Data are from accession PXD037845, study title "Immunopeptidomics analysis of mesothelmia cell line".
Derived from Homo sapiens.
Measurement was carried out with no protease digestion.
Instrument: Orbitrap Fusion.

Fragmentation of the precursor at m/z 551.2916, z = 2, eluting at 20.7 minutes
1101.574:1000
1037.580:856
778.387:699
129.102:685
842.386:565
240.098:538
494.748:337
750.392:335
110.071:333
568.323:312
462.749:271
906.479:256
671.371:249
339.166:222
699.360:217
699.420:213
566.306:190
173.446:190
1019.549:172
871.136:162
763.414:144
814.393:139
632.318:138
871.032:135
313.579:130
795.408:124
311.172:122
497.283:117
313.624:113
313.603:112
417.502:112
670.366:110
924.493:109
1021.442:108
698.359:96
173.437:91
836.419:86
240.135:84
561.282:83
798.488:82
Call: (pyro)-QQVARM(ox)EKL
Match probability: 98%
Chemical formula: C46H80N14O15S
Monoisotopic mass: 1100.5648 Da
Mass error: +3.5 ppm
Cleavages seen: 4 of 8
Protein: Anaphase-promoting complex subunit 16 (ANAPC16, Q96DE5)
Residues: 74-82
Organism: Homo sapiens
Residues whose order the peaks leave open: Q1-Q2, A4-R5, M6-E7, K8-L9
Labelled peaks: b_2 240.10, a_3 311.17, b_3 339.17, b_5 566.31, y_6-CH4SO 699.42, y_6 763.41, b_7-CH4SO 778.39, y_7-CH4SO 798.49, a_7 814.39, b_7 842.39, b_8-CH4SO 906.48, prec 1101.57